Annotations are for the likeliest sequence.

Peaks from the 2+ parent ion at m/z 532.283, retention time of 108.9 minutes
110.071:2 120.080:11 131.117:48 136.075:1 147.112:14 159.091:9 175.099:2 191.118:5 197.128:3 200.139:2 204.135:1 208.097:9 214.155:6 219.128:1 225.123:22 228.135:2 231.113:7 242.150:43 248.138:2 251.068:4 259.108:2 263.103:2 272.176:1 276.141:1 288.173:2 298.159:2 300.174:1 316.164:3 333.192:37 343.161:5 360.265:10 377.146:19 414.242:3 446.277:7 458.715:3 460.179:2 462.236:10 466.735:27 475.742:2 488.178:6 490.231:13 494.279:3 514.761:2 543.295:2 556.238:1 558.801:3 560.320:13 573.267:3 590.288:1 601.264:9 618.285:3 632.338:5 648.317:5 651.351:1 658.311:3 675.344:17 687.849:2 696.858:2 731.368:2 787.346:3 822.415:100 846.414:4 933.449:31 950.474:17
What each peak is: 147.112: y1; 333.192: y2; 446.277: y3; 560.320: y4; 675.344: y5; 822.415: y6; 950.474: y7; 475.742: y7++; 242.150: b2; 618.285: b5; 731.368: b6; 316.164: y2-NH3; 543.295: y4-NH3; 933.449: y7-NH3; 466.735: y7-H2O++; 225.123: b2-NH3; 601.264: b5-NH3; 214.155: a2; 200.139: internal-NL-CO; 228.135: internal-NL; 263.103: internal-FD; 272.176: internal-LW-CO; 300.174: internal-LW; 343.161: internal-DNL; 377.146: internal-FDN; 490.231: internal-FDNL; 120.080: imm. F; 159.091: imm. W
Top hit: LQFDNLWK
Confidence: 0.99
Alternative assignments: none in contention
Chemical formula: C51H74N12O13
Calculated mass: 1062.5498 Da
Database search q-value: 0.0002
Precursor neutral mass: 1062.551 Da

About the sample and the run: The sample was prepared from Heligmosomoides polygyrus bakeri. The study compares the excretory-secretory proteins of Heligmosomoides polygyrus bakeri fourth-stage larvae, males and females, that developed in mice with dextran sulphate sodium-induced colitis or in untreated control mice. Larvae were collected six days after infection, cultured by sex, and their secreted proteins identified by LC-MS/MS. Recorded for this sample: material: excretory-secretory products; time: L4 stage (6 days post infection). The proteins had been digested by trypsin. For these measurements the instrument was LTQ Orbitrap Elite.